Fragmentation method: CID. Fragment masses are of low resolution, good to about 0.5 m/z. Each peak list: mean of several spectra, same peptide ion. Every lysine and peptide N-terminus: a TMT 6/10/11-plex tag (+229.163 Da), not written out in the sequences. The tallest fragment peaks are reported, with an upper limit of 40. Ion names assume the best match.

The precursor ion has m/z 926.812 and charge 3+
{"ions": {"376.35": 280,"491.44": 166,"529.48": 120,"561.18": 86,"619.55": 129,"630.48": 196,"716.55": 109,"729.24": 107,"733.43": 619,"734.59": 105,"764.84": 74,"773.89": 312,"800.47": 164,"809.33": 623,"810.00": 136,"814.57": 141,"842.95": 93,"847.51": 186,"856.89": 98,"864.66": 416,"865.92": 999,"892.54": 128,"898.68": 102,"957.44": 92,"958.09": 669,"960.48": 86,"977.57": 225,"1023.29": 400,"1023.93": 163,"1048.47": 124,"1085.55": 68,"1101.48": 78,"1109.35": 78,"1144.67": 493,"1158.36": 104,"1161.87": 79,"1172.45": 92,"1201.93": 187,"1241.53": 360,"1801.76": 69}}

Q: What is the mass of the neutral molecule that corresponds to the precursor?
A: A neutral mass of 2777.414 Da follows from (m/z − 1.00728) × 3.

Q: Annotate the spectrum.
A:
mz,ion
376.35,y1 +K
491.44,y2 +D
619.55,y3 +Q
733.43,y4 +N
864.66,y5 +M
977.57,y6 +L
1048.47,y7 +A
1161.87,y8 +L
529.48,b2 +WL
630.48,b3 +T
1085.55,b7
1241.53,b9 +GV
773.89,b12²⁺ +SM(+15.99)A
809.33,b13²⁺ +A
865.92,b14²⁺ +L
1801.76,b15 +A
958.09,b16²⁺ +L
1023.29,b17²⁺ +M
1144.67,b19²⁺ +NQ
1201.93,b20²⁺ +D
716.55,y4-NH3
764.84,b12-H2O²⁺
800.47,b13-H2O²⁺
856.89,b14-H2O²⁺
892.54,b15-H2O²⁺
847.51,y14²⁺ or y5-NH3
960.48,y6-NH3 or y16-H2O²⁺
734.59,y4 iso1

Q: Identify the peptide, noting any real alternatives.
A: WLTPNEDGVSM(+15.99)AALALMNQDK
Estimated confidence: 98%

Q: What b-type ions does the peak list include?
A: b2, b3, b7, b9, b12, b13, b14, b15, b16, b17, b19 and b20.

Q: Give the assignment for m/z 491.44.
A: The peak at m/z 491.44 belongs to y2, i.e. the last 2 residues (DK), charge 1+.